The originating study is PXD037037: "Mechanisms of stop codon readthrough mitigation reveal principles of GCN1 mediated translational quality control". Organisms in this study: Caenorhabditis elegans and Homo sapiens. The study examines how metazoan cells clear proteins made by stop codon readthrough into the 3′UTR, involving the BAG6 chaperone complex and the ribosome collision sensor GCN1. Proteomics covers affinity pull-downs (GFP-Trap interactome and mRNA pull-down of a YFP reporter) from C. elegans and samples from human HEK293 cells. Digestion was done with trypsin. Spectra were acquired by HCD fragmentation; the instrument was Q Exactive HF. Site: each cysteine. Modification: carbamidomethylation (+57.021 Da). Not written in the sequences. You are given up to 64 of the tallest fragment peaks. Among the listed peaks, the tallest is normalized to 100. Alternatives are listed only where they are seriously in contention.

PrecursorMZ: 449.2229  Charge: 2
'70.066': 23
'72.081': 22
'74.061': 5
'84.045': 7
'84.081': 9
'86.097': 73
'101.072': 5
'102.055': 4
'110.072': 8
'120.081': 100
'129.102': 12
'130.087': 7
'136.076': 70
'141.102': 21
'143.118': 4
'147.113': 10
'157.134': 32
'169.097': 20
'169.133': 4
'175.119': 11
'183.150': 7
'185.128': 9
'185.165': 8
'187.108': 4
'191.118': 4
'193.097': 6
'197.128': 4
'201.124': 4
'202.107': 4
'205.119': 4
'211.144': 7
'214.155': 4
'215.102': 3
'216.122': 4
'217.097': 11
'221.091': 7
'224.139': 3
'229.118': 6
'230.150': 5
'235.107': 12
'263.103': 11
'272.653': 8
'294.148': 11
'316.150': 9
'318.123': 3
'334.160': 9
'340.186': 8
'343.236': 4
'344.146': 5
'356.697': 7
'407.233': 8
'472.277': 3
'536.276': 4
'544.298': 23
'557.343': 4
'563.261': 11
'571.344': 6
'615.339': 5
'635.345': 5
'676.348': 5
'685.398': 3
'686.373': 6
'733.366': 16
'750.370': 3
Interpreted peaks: 147.113 y1 +K; 294.148 y2 +M[Oxidation]; 407.233 y3 +L; 536.276 y4 +E; 635.345 y5 +V; 750.370 y6 +D; 263.103 b2 +FD; 129.102 y1-H2O; 130.087 y1-NH3; 230.150 y2-CH4SO; 343.236 y3-CH4SO; 472.277 y4-CH4SO; 571.344 y5-CH4SO; 686.373 y6-CH4SO; 235.107 a2; 344.146 internal DVE; 72.081 V immonium; 84.045 E-H2O immonium; 84.081 K-NH3 immonium; 86.097 L/I immonium; 102.055 E immonium; 120.081 F immonium
Shortlist:
- FDVELM[Oxidation]K, probability 0.99
Mods: oxidation on M6
Formula: C40H64N8O13S
Monoisotopic mass: 896.4314 Da
Mass error: -0.1 ppm
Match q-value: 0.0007
From protein: peptidylprolyl isomerase (fkb-1, Q20107)
Taxon: Caenorhabditis elegans
Neutral mass: 896.431 Da